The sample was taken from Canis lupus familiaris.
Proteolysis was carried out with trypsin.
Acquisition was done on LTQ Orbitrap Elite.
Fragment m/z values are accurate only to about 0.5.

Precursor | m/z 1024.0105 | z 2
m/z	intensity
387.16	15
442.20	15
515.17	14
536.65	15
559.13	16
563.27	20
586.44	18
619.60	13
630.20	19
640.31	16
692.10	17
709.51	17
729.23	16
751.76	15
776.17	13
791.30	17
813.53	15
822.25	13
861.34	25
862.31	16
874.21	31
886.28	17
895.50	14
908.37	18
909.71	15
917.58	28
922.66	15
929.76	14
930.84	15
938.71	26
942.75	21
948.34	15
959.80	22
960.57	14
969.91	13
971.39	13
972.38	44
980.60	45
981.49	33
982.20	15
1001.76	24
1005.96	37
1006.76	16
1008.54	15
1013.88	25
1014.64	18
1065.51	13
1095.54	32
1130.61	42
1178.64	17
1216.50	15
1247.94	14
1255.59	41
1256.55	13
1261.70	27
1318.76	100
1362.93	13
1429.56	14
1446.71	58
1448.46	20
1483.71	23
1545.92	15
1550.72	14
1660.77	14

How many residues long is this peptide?
A total of 19 residues.

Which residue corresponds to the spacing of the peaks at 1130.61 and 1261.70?
The spacing comes out at 131.09. That corresponds to methionine (M), residue mass 131.04.

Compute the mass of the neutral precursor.
That works out to 2046.006 Da: (m/z − 1.00728) × 2.

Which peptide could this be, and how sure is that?
IGDTDVQGMTSEQVAQVLR, confident, 99%

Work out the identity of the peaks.
586.44 is y5; 813.53 is y7; 942.75 is y8; 1130.61 is y10; 1261.70 is y11; 1318.76 is y12; 1446.71 is y13; 1545.92 is y14; 729.23 is b7; 917.58 is b9; 1216.50 is b12-18; 387.16 is b4 or y3; 515.17 is y4 or y9(2+); 1660.77 is b16 or y15

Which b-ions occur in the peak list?
b7 and b9.

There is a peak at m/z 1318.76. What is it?
Ion: y12. m/z: 1318.76. Corresponds to the last 12 residues (GMTSEQVAQVLR), charge 1+.

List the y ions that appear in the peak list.
y5, y7, y8, y10, y11, y12, y13 and y14.